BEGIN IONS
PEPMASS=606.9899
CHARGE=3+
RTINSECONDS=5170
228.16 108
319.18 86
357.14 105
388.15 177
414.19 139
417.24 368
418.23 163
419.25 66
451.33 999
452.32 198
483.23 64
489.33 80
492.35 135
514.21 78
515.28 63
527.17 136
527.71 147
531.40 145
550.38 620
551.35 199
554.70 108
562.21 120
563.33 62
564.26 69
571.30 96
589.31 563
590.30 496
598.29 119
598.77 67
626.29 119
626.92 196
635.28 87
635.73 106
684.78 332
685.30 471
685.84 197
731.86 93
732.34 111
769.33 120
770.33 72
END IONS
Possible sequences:
- (tmtpro)-MDLSGGM(ox)LQDK(tmtpro) | tentative, 55%
- something else | tentative, 45%
Explained peaks: 451.33 [y1], 635.28 [y9(2+)], 685.30 [b10(2+)], 452.32 [y1 isotope]

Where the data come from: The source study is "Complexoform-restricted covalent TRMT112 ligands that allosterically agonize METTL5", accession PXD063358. Organism: Homo sapiens. The sample: strain: Ramos; material: cells; extract: streptavidin enrichment of probe-labelled proteins (protein-directed ABPP); method: TMT multiplex, MS3, Orbitrap; multiplexed conditions: DMSO or competitors FWG-1A, FWG-1B, FWG-2A, FWG-2B (50 µM, 3 h) followed by alkyne probes FWG-3A, FWG-3B, FWG-4A, FWG-4B (10 µM, 1 h); fraction: 04. The protease here was trypsin. Fragmentation was carried out by CID. MS2 resolution: low (0.5 m/z tolerance).